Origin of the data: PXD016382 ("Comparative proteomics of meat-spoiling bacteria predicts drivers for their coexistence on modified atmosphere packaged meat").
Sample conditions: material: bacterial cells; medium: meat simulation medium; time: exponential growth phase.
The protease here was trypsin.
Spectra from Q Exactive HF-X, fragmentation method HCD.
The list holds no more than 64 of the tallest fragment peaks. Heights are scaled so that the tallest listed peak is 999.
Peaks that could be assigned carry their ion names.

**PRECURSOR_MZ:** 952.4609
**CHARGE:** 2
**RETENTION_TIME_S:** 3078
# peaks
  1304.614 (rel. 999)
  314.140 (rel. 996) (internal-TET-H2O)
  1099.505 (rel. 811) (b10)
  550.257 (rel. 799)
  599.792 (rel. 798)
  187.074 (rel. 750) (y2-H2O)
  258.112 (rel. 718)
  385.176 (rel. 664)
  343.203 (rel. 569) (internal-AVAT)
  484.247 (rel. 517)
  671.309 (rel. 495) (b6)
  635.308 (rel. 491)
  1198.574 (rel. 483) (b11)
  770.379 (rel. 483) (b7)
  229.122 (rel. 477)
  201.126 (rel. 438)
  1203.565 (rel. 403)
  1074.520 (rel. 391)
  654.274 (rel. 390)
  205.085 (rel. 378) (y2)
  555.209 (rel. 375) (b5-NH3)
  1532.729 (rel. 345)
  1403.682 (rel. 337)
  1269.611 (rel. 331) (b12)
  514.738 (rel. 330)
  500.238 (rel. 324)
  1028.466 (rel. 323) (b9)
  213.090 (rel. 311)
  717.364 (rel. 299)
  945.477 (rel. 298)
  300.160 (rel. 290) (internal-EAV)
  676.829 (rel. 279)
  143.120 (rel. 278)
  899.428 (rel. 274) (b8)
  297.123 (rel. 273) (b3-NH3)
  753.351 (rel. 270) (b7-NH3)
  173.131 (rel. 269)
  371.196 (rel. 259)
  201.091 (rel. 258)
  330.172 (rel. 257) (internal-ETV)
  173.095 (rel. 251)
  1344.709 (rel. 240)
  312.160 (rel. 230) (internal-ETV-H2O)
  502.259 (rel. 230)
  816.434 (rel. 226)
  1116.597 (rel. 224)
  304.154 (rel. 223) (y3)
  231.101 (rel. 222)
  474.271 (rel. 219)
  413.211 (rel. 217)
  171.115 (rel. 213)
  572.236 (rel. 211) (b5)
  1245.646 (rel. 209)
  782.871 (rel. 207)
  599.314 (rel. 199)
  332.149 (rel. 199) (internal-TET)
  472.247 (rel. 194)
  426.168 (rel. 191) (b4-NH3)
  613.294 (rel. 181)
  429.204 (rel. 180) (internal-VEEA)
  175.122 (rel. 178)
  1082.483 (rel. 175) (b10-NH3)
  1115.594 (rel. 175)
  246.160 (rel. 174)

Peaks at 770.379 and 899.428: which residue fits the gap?
For a gap of 129.049, the match is glutamate (E), with residue mass 129.043.

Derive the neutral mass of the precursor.
Taking the proton mass 1.00728 off the m/z and then multiplying by 2 gives 1902.907 Da.

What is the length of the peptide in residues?
Length: 18 residues.

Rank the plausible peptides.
{"QGQEEVVEEAVATETVEG": "near certain"}
Another precursor seems to contribute: AEGIEVTEEEVNEEVAR/2 at m/z 951.96, with 175.122: y1, 201.091: b2, 246.160: y2, 258.112: b3, 371.196: b4, 474.271: y4, 500.238: b5, 599.314: b6, 717.364: y6, 816.434: y7, 945.477: y8, 1074.520: y9, 1203.565: y10, 1304.614: y11, 1403.682: y12, 1532.729: y13